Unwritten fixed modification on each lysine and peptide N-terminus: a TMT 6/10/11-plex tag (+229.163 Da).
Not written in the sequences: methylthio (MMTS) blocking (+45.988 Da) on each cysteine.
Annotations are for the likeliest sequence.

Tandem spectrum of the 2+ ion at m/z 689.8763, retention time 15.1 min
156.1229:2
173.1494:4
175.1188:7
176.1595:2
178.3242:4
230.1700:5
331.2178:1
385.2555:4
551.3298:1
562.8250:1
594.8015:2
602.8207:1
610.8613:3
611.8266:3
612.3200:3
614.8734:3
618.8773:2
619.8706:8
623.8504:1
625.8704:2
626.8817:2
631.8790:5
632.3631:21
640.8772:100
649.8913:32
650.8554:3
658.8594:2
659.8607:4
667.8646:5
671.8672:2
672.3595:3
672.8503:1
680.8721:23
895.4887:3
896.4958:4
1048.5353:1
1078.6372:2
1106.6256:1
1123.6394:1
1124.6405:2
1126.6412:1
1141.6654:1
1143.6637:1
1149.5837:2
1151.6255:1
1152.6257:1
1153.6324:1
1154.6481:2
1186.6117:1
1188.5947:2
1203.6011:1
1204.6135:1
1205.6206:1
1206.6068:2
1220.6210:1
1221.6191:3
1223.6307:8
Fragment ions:
precursor-H3PO4²⁺: 640.8772
precursor-H2O²⁺: 680.8721
y1: 175.1188
cleaved tag: 230.1700
b1: 331.2178
b6²⁺: 602.8207
b6-H2O: 1186.6117
y6: 1048.5353
Leading candidate: TTY[+79.9663]KATR
Est. probability: 35%
Other candidates: anything else 65%
Observed mass: 1377.738 Da

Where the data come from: Taxonomy: Mus musculus. Experimental condition: strain: C57BL/6J; material: quadriceps muscle; extract: TiO2 phosphopeptide enrichment (acetyl-lysine flow-through); sex: male; mixed groups: young, aged, aged + Corylin, pooled reference. Protease: trypsin. MS/MS acquired on Orbitrap Fusion Lumos.